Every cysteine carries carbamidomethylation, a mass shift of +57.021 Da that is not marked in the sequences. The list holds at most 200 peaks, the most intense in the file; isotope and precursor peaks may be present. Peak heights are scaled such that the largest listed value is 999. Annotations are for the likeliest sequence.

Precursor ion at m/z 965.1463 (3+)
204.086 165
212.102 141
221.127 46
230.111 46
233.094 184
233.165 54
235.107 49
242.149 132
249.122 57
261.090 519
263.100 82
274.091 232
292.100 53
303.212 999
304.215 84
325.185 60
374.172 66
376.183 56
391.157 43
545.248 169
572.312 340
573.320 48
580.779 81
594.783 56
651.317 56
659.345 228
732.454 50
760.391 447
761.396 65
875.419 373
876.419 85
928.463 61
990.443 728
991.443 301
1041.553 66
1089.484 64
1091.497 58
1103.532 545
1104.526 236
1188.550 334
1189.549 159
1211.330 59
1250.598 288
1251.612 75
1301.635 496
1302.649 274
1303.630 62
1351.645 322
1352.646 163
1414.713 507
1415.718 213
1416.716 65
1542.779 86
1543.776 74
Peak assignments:
y2+ +KR	303.212
y5+ +PGD	572.312
y6+ +S	659.345
y7+ +T	760.391
y8+ +D	875.419
y9+ +D	990.443
y10+ +L	1103.532
y11+ +F	1250.598
y12+ +T	1351.645
b2+ +ME	261.090
b3+ +L	374.172
b9+	1089.484
b9++	545.248
b10+ +V	1188.550
b10++	594.783
b11+ +L	1301.635
b11++	651.317
b12+ +L	1414.713
b13+ +Q	1542.779
a2+	233.094
int QT-H2O	212.102
int TF-CO	221.127
int QT	230.111
int LQ	242.149
int TF	249.122
int FLD	376.183
y2+ isotope	304.215
y5+ isotope	573.320
y7+ isotope	761.396
y8+ isotope	876.419
y9+ isotope	991.443
y10+ isotope	1104.526
b10+ isotope	1189.549
y11+ isotope	1251.612
b11+ isotope	1302.649
y12+ isotope	1352.646
b12+ isotope	1415.718
b12+ 2nd isotope	1416.716
b13+ isotope	1543.776
First choice: MELSDEVREVLLQTFLDDTSPGDKR [very high]
PTMs: none; Molecular formula: C123H201N33O45S; Calculated mass: 2892.4175 Da; Mass error: -0.1 ppm; Share of listed intensity explained: 89%; Backbone bonds with an ion: 15 of 24; Residues whose order the peaks leave open: M1-E2, S4-E9, P21-D23, K24-R25

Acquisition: Digested with trypsin.